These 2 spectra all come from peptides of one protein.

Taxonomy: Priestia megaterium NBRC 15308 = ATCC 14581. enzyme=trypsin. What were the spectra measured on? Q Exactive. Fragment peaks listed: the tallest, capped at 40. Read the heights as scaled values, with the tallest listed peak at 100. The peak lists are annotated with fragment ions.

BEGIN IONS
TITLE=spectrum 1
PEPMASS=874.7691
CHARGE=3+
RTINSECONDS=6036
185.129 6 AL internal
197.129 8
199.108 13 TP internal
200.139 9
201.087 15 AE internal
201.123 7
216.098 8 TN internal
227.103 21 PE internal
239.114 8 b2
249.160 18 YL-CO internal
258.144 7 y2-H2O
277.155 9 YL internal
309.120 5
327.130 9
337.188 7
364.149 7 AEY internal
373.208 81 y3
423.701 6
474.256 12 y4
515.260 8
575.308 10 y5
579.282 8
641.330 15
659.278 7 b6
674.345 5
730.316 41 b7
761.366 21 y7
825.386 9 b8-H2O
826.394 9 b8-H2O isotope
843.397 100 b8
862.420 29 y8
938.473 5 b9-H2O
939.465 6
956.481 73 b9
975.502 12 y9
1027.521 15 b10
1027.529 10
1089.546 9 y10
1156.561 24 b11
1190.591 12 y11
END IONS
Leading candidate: HTAAYDALIAEYLTNITGETTPEK, very strong, 99%

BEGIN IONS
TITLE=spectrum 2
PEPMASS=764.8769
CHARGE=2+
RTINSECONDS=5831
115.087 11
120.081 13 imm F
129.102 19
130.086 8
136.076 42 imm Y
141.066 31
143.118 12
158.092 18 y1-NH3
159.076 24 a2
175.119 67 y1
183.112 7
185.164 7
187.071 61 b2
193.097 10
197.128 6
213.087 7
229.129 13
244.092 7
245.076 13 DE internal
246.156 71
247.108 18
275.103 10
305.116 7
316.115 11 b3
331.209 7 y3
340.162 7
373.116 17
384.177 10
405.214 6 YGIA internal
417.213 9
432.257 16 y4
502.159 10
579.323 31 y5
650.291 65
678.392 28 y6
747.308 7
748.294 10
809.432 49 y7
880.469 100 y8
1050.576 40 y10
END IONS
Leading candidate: ADEYGIAMVFTGVR, very strong, 99%

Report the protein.
Bifunctional purine biosynthesis protein PurH (purH, A0A0B6AZI6).

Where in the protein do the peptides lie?
HTAAYDALIAEYLTNITGETTPEK (179-202), ADEYGIAMVFTGVR (495-508).

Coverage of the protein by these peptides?
covered=38; length=512 residues; coverage=7%